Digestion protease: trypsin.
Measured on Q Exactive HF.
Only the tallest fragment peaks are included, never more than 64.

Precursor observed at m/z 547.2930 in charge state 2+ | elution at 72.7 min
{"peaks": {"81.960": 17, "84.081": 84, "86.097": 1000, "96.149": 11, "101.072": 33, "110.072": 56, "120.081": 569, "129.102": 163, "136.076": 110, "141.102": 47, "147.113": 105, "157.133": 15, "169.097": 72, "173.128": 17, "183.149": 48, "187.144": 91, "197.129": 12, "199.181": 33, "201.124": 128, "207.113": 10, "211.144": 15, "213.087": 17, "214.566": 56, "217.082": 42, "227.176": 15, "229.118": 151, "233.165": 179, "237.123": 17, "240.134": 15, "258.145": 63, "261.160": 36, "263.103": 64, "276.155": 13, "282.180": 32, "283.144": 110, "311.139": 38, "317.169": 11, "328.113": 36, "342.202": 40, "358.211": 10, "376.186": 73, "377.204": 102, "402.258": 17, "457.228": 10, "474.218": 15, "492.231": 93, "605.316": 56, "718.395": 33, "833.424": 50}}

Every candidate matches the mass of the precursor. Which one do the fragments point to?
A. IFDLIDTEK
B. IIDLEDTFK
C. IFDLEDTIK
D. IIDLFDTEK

Answer: A
b and y ions matched: 9 for A, 3 for B, 6 for C and 6 for D.

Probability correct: 99%
Assignments: 84.081 is K-NH3 immonium, 86.097 is L/I immonium, 120.081 is F immonium, 129.102 is y1-H2O, 147.113 is y1, 199.181 is int(LI-CO), 201.124 is int(DL-CO), 217.082 is int(DT), 227.176 is int(LI), 229.118 is int(DL), 233.165 is a2, 258.145 is y2-H2O, 261.160 is b2, 263.103 is int(FD), 276.155 is y2, 342.202 is int(DLI), 376.186 is b3, 377.204 is y3, 457.228 is int(DLID), 474.218 is y4-H2O, 492.231 is y4, 605.316 is y5, 718.395 is y6, 833.424 is y7